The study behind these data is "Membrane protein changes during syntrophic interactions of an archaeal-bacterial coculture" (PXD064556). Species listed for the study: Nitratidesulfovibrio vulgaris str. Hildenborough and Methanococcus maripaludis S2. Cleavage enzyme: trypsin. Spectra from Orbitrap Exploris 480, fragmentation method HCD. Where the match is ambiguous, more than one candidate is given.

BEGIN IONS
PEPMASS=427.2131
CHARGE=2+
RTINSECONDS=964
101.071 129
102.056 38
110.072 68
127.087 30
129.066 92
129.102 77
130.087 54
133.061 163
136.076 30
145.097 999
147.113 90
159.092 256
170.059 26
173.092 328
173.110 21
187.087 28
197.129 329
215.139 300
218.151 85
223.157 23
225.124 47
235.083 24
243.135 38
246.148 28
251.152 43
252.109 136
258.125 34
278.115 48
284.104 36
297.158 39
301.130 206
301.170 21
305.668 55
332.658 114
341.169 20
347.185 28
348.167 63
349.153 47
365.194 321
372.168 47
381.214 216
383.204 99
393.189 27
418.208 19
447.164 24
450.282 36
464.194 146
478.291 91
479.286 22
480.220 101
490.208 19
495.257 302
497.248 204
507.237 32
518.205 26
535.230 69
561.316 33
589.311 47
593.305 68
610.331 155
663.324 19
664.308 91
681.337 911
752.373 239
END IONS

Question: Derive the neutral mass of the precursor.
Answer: Using (m/z − 1.00728) × 2, the mass is 852.412 Da.

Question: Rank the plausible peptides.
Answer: TAWNYAK
Confidence in the match: 99%

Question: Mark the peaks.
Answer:
145.097,a2
681.337,y5
173.092,b2
495.257,y4
159.092,Imm-W
752.373,y6
381.214,y3
301.130,int(WN)
464.194,int(WNY)
332.658,y5-NH3 2+
664.308,y5-NH3
147.113,y1
218.151,y2
129.102,y1-H2O
535.230,int(AWNY)
130.087,y1-NH3
278.115,int(NY)
349.153,int(NYA)
372.168,int(AWN)
258.125,int(AW)
136.076,Imm-Y
341.169,y5 2+
418.208,precursor-H2O 2+

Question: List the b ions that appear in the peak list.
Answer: b2.

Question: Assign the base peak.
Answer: m/z 145.097 is identified as a2, representing the first 2 residues (TA), charge 1+, minus CO.